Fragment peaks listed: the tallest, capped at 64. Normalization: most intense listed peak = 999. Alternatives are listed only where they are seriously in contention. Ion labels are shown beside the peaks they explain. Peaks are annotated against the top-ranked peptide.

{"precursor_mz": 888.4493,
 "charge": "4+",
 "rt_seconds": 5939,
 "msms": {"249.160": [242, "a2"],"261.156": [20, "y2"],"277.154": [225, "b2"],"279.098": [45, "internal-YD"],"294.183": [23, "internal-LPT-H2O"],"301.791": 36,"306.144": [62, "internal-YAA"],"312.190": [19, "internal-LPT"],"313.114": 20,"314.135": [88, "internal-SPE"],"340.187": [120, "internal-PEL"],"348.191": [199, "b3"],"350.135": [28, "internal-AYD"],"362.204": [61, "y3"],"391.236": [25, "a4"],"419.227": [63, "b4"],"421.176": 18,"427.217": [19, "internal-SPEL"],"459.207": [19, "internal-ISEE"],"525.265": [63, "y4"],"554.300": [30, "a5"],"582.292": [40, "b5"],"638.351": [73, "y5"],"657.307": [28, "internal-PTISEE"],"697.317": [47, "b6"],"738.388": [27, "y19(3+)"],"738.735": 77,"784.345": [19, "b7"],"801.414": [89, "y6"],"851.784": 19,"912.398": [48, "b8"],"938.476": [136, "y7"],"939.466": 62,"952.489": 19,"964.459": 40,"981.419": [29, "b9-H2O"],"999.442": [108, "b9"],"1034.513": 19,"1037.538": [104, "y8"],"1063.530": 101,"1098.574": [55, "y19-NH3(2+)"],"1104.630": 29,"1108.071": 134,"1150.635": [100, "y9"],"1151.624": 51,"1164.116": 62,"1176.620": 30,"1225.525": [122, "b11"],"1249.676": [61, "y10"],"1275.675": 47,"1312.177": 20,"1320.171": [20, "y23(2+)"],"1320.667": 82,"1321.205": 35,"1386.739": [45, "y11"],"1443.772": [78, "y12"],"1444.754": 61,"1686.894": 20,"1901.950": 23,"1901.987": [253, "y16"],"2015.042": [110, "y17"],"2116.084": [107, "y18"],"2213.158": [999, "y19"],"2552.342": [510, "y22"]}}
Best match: LYAAYDSQSPELPTISEEIGHVIVHYLYTNK
Probability correct: 99%
Modifications: none
Formula: C163H244N38O51
Calculated monoisotopic mass: 3549.7668 Da
Explained intensity: 82%
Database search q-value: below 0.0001
Source protein: Uncharacterized protein (SMACR_08204, A0A8S8ZES2)
Taxon: Sordaria macrospora
Residues whose order the peaks leave open: L1-Y2, P10-E11, S16-I19, N30-K31

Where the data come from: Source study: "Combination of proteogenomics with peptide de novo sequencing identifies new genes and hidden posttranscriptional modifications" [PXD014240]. The sample comes from Sordaria macrospora. Sample details: strain: R19027 (wild type); genotype: wild type; genome: PRJNA391581; material: mycelium; time: 7 days; medium: BMM liquid medium; method: trypsin digestion, pH 8. Proteins were digested with trypsin.